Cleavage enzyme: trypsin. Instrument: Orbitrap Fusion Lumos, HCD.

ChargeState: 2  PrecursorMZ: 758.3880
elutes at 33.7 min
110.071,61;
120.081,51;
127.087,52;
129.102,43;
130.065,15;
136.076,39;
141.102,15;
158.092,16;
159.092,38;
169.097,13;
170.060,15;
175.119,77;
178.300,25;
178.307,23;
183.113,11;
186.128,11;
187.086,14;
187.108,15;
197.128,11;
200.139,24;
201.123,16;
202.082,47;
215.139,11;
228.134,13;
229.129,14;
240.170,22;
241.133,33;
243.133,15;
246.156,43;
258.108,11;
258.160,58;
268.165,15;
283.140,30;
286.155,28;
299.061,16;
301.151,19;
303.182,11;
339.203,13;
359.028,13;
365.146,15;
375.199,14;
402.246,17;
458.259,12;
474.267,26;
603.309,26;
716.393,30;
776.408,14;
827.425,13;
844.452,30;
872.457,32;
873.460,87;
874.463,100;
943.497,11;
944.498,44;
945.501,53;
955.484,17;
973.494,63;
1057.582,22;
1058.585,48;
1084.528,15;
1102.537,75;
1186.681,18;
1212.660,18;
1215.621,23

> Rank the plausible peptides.
* VSNLEEQLEVEAR (prob. 0.99)

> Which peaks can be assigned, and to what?
y1: 175.119
y9: 1102.537
y8: 973.494
y2: 246.156
b3-H2O: 283.140
y7: 844.452
y6: 716.393
y5: 603.309
y4: 474.267
y10: 1215.621
b3: 301.151
y8-H2O: 955.484
y1-NH3: 158.092
b2: 187.108
y9-H2O: 1084.528
y3: 375.199
y2-NH3: 229.129
b2-H2O: 169.097
y7-NH3: 827.425

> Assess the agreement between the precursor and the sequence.
Calc. m/z 758.3861, error +2.5 ppm.

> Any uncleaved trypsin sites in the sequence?
No missed cleavages.

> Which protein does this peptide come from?
Myosin motor domain-containing protein (O3P69_018921, A0AAW0SHC1), residues 1483 to 1495.

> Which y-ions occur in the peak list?
y1, y2, y3, y4, y5, y6, y7, y8, y9 and y10.